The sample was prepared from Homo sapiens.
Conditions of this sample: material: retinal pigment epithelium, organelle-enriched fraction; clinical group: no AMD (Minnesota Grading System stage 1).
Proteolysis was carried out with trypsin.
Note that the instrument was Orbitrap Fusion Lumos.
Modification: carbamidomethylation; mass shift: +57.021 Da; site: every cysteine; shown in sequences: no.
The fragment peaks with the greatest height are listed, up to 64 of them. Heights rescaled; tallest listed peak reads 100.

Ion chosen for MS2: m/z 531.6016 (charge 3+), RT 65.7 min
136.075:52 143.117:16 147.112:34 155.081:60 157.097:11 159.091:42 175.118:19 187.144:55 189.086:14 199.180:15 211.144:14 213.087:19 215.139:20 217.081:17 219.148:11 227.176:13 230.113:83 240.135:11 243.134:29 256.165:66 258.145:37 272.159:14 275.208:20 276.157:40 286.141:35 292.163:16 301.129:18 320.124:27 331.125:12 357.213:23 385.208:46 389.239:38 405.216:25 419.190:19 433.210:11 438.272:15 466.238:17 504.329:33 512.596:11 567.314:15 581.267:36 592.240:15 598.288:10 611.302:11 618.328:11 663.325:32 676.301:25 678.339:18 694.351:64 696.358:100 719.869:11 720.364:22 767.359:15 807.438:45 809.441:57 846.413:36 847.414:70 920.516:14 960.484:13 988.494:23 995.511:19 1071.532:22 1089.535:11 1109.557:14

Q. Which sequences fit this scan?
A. GPLSENWIEEYKK, probability 99%

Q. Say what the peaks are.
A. 147.11 [y1]; 275.21 [y2]; 438.27 [y3]; 567.31 [y4]; 696.36 [y5]; 809.44 [y6]; 405.22 [y6(2+)]; 995.51 [y7]; 1109.56 [y8]; 663.33 [y10(2+)]; 719.87 [y11(2+)]; 512.60 [y12(3+)]; 155.08 [b2]; 598.29 [b6]; 678.34 [y5-18]; 611.30 [y9-17(2+)]; 466.24 [b5-18]; 581.27 [b6-17]; 331.13 [int SEN]; 136.08 [imm. Y]; 159.09 [imm. W]